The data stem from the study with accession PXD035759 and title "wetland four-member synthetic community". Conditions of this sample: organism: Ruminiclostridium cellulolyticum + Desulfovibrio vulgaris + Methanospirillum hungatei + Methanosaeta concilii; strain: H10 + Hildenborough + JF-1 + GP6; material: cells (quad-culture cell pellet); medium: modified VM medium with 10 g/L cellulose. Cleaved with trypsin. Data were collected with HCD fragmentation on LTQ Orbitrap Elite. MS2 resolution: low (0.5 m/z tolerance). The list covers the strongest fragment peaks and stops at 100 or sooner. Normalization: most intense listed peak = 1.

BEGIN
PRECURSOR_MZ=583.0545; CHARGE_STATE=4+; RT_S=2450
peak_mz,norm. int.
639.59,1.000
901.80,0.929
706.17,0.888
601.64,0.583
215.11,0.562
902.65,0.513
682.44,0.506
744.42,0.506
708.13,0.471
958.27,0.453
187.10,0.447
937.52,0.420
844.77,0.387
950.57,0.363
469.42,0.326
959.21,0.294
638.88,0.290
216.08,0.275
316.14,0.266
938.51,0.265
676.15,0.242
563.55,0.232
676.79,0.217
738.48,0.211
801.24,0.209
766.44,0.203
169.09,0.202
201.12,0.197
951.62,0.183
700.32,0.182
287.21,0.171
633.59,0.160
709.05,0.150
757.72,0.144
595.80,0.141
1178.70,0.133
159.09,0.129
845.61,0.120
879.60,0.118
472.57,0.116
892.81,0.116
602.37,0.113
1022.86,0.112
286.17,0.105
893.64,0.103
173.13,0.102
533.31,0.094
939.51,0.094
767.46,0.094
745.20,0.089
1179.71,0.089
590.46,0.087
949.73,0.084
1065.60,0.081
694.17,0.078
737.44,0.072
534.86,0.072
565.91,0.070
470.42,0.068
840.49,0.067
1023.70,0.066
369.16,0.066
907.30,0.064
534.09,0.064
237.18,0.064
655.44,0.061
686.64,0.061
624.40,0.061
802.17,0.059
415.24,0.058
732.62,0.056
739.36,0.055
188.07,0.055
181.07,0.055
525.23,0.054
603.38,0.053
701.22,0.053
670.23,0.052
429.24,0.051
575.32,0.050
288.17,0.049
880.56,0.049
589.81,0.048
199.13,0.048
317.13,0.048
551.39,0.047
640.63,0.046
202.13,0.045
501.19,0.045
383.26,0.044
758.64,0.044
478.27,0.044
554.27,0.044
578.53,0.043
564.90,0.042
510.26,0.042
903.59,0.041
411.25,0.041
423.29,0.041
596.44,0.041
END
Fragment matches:
- 423.29: y3 +TFR
- 554.27: y4 +M
- 655.44: y5 +T
- 840.49: y7 +GQ
- 937.52: y8 +P
- 469.42: y8 2+
- 1065.60: y9 +K
- 533.31: y9 2+
- 1178.70: y10 +L
- 589.81: y10 2+
- 639.59: y11 2+ +V
- 708.13: y12 2+ +H
- 472.57: y12 3+
- 757.72: y13 2+ +V
- 801.24: y14 2+ +S
- 844.77: y15 2+ +S
- 563.55: y15 3+
- 901.80: y16 2+ +N
- 601.64: y16 3+
- 958.27: y17 2+ +I
- 1022.86: y18 2+ +E
- 682.44: y18 3+
- 706.17: y19 3+ +A
- 744.42: y20 3+ +D
- 215.11: b2 +VD
- 286.17: b3 +A
- 415.24: b4 +E
- 766.44: y6-NH3
- 510.26: b5-H2O
- 879.60: b17-H2O 2+
- 187.10: a2
- 767.46: y6-NH3 isotope
- 938.51: y8 isotope
- 1179.71: y10 isotope
Best match: VDAEINSSVHVLKPGQTMTFR
Est. probability: 99%
Modifications: none | Formula: C101H165N29O32S | Error: -0.3 ppm | Backbone bonds with an ion: 17 of 20 | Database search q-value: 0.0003 | Source protein: cellulase (Ccel_0429, B8I5Z5) | Position in protein: 757-777 | Observed mass: 2328.189 Da | Order not fixed by the main ion series: G15-Q16, T19-R21